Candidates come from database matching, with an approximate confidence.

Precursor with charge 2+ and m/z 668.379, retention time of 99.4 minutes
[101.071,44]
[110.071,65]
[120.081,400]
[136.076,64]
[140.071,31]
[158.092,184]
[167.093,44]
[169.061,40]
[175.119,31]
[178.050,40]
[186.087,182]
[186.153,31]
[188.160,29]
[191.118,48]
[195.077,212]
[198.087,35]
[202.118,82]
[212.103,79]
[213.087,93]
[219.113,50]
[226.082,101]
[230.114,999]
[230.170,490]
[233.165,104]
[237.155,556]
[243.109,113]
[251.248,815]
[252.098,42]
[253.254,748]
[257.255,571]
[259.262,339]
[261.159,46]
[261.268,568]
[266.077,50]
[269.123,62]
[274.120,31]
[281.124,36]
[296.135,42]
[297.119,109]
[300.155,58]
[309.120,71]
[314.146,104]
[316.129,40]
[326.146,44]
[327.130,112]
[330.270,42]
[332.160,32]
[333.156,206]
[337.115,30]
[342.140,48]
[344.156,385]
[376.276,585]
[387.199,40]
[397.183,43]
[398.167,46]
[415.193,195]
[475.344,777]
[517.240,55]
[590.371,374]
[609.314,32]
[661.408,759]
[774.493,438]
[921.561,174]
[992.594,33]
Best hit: TQNAFLADVK(+229.16) [firm, 99%]
PTMs: a TMT 6/10/11-plex tag on K10
Chemical formula: C57[13C]4H99N14[15N]O18
Theoretical neutral mass: 1334.7397 Da
Matched intensity: 59%
Source protein: C-type lectin domain-containing protein (MGAL_10B066371, A0A8B6DQ42)
Neutral mass: 1334.743 Da
Annotated peaks:
* 376.276 = y1 +K(+229.16)
* 475.344 = y2 +V
* 590.371 = y3 +D
* 661.408 = y4 +A
* 774.493 = y5 +L
* 921.561 = y6 +F
* 992.594 = y7 +A
* 230.114 = b2 +TQ
* 344.156 = b3 +N
* 415.193 = b4 +A
* 212.103 = b2-H2O
* 213.087 = b2-NH3
* 326.146 = b3-H2O
* 327.130 = b3-NH3
* 397.183 = b4-H2O
* 398.167 = b4-NH3
* 202.118 = a2
* 387.199 = a4
* 158.092 = int(NA-CO)
* 186.087 = int(NA)
* 191.118 = int(AF-CO)
* 219.113 = int(AF)
* 233.165 = int(FL-CO)
* 243.109 = int(QN)
* 261.159 = int(FL)
* 300.155 = int(LAD)
* 314.146 = int(QNA)
* 333.156 = int(NAF)
* 101.071 = Imm-Q
* 120.081 = Imm-F
* 230.170 = intact tag

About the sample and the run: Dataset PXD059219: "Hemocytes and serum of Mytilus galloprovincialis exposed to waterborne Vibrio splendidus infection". Sample: Mytilus galloprovincialis. Hemolymph pools centrifuged into hemocytes and serum; urea/thiourea/CHAPS lysis, acetone precipitation, TCEP/IAA, trypsin digestion; TMT-10plex labelling (5 control, 5 infected), high-pH reversed-phase fractionation into 8 fractions; nanoLC-MS/MS on LTQ-Orbitrap Elite. Experimental condition: run type: fraction series; material: hemocytes; tmt mix: 5 control and 5 Vibrio splendidus infected pools; fraction: high pH fraction 3. Protease for the digest: trypsin. MS instrument: LTQ Orbitrap Elite.